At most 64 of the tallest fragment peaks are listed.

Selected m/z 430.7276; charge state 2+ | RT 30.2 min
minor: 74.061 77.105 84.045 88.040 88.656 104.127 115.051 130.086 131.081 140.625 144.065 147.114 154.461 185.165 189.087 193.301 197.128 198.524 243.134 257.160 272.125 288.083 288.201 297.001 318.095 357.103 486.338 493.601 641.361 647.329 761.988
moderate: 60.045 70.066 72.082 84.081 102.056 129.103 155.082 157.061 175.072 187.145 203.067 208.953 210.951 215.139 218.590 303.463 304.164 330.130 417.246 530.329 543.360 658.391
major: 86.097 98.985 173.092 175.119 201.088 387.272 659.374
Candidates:
  SDDGVLVR (99%)
Error: +0.8 ppm
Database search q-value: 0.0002
Fragment matches:
ion	m/z
a1	60.05
V immonium	72.08
L/I immonium	86.10
D immonium	88.04
a2	175.07
y1	175.12
b2	203.07
y2-NH3	257.16
DGV internal	272.13
DDG internal	288.08
b3	318.10
b4-H2O	357.10
y3	387.27
y4	486.34
y5	543.36
y6-NH3	641.36
y6	658.39

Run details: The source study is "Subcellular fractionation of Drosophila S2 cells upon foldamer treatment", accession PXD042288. This sample is of Drosophila melanogaster origin. The sample: material: cultured cells; medium: Schneider's Drosophila medium; time: 48 h. Digestion: trypsin. How were the spectra acquired? On Q Exactive HF, using HCD.